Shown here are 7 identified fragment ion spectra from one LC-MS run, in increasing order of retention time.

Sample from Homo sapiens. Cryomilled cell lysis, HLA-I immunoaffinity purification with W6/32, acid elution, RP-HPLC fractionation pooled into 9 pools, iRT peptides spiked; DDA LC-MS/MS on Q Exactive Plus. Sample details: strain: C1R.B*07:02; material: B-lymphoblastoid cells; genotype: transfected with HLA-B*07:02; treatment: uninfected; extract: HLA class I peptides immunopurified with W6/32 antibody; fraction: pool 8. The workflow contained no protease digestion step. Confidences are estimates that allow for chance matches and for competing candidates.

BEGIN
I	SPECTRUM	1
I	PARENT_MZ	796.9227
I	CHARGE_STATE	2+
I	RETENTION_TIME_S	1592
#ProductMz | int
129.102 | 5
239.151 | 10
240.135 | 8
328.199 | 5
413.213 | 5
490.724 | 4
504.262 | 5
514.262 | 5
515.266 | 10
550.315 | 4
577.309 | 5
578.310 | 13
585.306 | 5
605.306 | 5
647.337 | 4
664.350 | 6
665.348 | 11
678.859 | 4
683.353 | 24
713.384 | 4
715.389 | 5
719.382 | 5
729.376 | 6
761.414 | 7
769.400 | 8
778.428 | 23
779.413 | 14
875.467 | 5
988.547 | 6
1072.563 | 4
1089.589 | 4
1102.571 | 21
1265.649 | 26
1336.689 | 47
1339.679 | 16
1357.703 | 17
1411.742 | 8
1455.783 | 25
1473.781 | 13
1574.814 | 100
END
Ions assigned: 504.262 y5, 761.414 y7 +RT, 875.467 y8 +N, 1102.571 y10 +NL, 1265.649 y11 +Y, 1336.689 y12 +A, 328.199 b3 +QKA, 605.306 b5 +YN, 988.547 b8 +LNR, 1089.589 b9 +T, 1473.781 b13, 239.151 b2-H2O, 240.135 b2-NH3, 1072.563 b9-NH3, 585.306 b10-NH3++, 1357.703 b12-NH3, 678.859 b12-H2O++, 1455.783 b13-H2O, 577.309 a5
Suggested sequence: QKAYNLNRTPSTVT
Probability: 99%
Modifications: none | Theoretical neutral mass: 1591.8318 Da | Bonds covered: 9 of 13 | Protein: Kinase D-interacting substrate of 220 kDa (KIDINS220, Q9ULH0) | Taxon: Homo sapiens | Order not fixed by the main ion series: Q1-K2, P10-V13

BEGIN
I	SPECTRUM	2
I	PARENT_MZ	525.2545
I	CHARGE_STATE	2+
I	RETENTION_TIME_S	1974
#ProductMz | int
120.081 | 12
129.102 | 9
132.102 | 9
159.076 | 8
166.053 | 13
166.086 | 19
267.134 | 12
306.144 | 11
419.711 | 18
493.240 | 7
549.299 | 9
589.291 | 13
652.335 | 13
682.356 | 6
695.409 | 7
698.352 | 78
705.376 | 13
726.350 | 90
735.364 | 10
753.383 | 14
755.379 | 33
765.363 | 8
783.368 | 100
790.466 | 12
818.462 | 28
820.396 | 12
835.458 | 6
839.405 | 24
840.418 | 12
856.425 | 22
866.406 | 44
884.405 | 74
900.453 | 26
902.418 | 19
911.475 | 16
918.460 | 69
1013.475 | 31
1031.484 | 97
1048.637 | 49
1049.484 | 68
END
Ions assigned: 166.086 y1 +F, 267.134 y2 +T, 918.460 y8, 589.291 b5, 726.350 b6 +H, 783.368 b7 +G, 306.144 y3-H2O, 900.453 y8-H2O, 765.363 b7-H2O, 866.406 b8-H2O, 698.352 a6, 755.379 a7, 159.076 internal GT, 652.335 internal PRFGHG, 120.081 imm F
Suggested sequence: MPRFGHGTF
Probability: 99%
Modifications: none | Theoretical neutral mass: 1048.4913 Da | Bonds covered: 5 of 8 | Protein: Haloacid dehalogenase-like hydrolase domain-containing 5 (HDHD5, Q9BXW7) | Taxon: Homo sapiens | Order not fixed by the main ion series: P2-G5

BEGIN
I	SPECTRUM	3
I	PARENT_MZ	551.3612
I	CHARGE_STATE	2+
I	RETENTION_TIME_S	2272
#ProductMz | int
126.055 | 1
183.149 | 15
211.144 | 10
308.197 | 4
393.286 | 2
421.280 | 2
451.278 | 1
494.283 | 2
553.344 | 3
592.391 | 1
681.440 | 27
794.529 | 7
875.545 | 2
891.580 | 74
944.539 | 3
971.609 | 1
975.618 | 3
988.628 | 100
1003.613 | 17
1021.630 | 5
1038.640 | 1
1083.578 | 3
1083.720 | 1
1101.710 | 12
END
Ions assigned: 681.440 y6, 794.529 y7 +L, 891.580 y8 +P, 988.628 y9 +P, 211.144 b2 +LP, 308.197 b3 +P, 421.280 b4 +L, 971.609 y9-NH3, 183.149 a2, 393.286 a4, 1101.710 p, 592.391 internal PLPKR
Suggested sequence: LPPLPKRPAL
Probability: 90%
Modifications: none | Theoretical neutral mass: 1100.7070 Da | Bonds covered: 4 of 9 | Protein: Muscleblind-like protein 1 (MBNL1, Q9NR56) | Taxon: Homo sapiens | Order not fixed by the main ion series: P5-L10

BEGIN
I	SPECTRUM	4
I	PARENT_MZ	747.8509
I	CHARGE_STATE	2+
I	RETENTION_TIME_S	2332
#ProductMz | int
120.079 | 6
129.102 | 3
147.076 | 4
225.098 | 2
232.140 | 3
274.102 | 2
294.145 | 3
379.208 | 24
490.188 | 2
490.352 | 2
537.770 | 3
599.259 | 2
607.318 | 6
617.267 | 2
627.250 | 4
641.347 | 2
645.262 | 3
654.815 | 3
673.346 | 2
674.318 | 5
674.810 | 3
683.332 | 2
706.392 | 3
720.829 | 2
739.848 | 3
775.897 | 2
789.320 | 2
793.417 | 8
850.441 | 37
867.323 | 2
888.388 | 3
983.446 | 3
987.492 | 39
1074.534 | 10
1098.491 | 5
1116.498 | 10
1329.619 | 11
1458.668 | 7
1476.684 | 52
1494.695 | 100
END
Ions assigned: 379.208 y3 +GRF, 607.318 y5 +ID, 706.392 y6 +V, 793.417 y7 +S, 850.441 y8 +G, 987.492 y9 +H, 1074.534 y10 +S, 537.770 y10++, 654.815 y12++ +SF, 683.332 y13++ +G, 274.102 b3 +EGS, 645.262 b6 +FSH, 789.320 b8 +GS, 888.388 b9 +V, 1116.498 b11 +ID, 1329.619 b13 +GR, 674.318 y13-H2O++, 674.810 y13-NH3++, 490.188 b5-H2O, 627.250 b6-H2O, 983.446 b10-H2O, 1098.491 b11-H2O, 617.267 a6, 1494.695 p, 225.098 internal SH, 120.079 imm F
Suggested sequence: EGSFSHGSVIDGRF
Probability: 99%
Modifications: none | Theoretical neutral mass: 1493.6899 Da | Bonds covered: 11 of 13 | Protein: Disintegrin and metalloproteinase domain-containing protein 10 (ADAM10, O14672) | Taxon: Homo sapiens | Order not fixed by the main ion series: I10-D11, G12-R13

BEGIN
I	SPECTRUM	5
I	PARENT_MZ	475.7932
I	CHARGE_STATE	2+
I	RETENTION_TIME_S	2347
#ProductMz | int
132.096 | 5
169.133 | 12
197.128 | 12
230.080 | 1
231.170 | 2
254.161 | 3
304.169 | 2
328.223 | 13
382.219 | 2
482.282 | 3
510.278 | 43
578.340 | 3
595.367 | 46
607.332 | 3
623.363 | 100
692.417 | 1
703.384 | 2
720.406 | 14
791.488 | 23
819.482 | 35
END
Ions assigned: 231.170 y2 +VL, 328.223 y3 +P, 254.161 b2 +RP, 382.219 b3 +Q, 510.278 b4 +Q, 623.363 b5 +I, 819.482 b7 +PV, 703.384 b6-NH3, 482.282 a4, 595.367 a5, 791.488 a7, 169.133 internal PV-CO, 197.128 internal PV
Suggested sequence: RPQQIPVL
Probability: 99%
Modifications: none | Theoretical neutral mass: 949.5709 Da | Bonds covered: 6 of 7 | Protein: Probable E3 ubiquitin-protein ligase HERC1 (HERC1, Q15751) | Taxon: Homo sapiens | Order not fixed by the main ion series: R1-P2

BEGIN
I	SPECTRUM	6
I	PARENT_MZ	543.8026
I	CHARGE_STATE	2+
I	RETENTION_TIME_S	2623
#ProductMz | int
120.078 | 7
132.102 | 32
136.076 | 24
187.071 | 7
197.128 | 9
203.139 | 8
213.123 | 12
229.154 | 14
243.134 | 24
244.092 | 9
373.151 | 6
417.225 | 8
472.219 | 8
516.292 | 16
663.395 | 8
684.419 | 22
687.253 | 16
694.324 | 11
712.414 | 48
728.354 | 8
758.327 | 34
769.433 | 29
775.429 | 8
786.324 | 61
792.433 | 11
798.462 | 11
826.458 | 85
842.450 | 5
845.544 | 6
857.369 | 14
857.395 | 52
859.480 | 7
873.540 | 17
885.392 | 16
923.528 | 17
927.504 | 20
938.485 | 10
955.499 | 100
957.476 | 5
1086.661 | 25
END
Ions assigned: 132.102 y1 +L, 923.528 y9, 417.225 b3 +YPR, 516.292 b4 +V, 712.414 b6 +PV, 769.433 b7 +G, 826.458 b8 +G, 955.499 b9 +E, 243.134 y2-H2O, 684.419 a6, 798.462 a8, 927.504 a9, 187.071 internal GE, 197.128 internal VP, 244.092 internal GGE, 136.076 imm Y
Suggested sequence: YPRVPVGGEL
Probability: 99%
Modifications: none | Theoretical neutral mass: 1085.5869 Da | Bonds covered: 7 of 9 | Protein: Tetratricopeptide repeat protein 17 (TTC17, Q96AE7) | Taxon: Homo sapiens | Order not fixed by the main ion series: P2-R3, P5-V6

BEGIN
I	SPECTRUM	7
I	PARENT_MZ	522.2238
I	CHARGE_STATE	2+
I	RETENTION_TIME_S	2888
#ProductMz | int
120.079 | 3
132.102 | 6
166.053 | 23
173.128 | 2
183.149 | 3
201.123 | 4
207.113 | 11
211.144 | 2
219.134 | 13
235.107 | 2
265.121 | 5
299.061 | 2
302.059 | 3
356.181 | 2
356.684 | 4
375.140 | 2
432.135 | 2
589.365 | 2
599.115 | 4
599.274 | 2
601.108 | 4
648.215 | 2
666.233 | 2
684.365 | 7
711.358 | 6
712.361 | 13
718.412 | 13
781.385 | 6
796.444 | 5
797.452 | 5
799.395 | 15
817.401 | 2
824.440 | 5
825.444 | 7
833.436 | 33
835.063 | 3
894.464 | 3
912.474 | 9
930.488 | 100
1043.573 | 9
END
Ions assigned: 166.053 y1 +M[+15.9949], 265.121 y2 +V, 235.107 b2 +SF, 666.233 b6, 201.123 y2-CH4SO, 648.215 b6-H2O, 207.113 a2, 120.079 imm F
Suggested sequence: SFDNSDLVM[+15.9949]
Probability: 90%
Modifications: oxidation on M9 | Theoretical neutral mass: 1042.4277 Da | Bonds covered: 4 of 8 | Protein: Integrator complex subunit 1 (INTS1, Q8N201) | Taxon: Homo sapiens | Order not fixed by the main ion series: S1-F2, D3-D6